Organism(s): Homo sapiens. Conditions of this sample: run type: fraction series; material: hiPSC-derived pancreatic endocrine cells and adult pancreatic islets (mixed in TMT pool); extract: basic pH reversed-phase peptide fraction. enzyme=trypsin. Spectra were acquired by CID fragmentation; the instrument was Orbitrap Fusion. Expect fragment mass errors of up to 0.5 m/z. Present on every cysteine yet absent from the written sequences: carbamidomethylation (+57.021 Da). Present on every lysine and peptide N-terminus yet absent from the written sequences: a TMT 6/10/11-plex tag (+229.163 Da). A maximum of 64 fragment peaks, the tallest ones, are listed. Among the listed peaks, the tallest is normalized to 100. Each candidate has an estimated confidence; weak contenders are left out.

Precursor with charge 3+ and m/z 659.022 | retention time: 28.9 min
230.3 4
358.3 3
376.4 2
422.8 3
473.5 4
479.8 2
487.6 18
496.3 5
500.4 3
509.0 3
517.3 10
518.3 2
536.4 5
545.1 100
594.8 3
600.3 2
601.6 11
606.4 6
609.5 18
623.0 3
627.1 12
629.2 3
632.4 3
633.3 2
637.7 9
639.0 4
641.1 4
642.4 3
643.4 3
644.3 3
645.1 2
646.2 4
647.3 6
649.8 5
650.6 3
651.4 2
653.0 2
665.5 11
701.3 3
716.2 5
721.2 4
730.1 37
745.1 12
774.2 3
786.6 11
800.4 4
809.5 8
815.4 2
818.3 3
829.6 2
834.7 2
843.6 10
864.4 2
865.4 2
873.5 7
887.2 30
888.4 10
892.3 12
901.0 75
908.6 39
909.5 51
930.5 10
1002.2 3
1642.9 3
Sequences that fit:
1. QEKEDLQELNDR | 99%
Mods: only the fixed ones
Molecular formula: C77[13C]8H141N21[15N]2O30
Matched intensity: 58%
Source protein: Prelamin-A/C (LMNA, P02545)
Position in protein: 30-41
Organism: Homo sapiens
Observed mass: 1974.044 Da
Peptide ends: one end was not made by the enzyme
What each peak is:
m/z 358.3: b1
m/z 422.8: b3(2+)
m/z 487.6: b4(2+)
m/z 517.3: y4
m/z 518.3: y4+i
m/z 545.1: b5(2+)
m/z 601.6: b6(2+)
m/z 646.2: y5
m/z 665.5: b7(2+)
m/z 730.1: b8(2+)
m/z 745.1: y10(2+)
m/z 774.2: y6
m/z 786.6: b9(2+)
m/z 809.5: y11(2+)
m/z 843.6: b10(2+)
m/z 887.2: y7
m/z 888.4: y7+i
m/z 892.3: b11-H2O(2+)
m/z 901.0: b11(2+)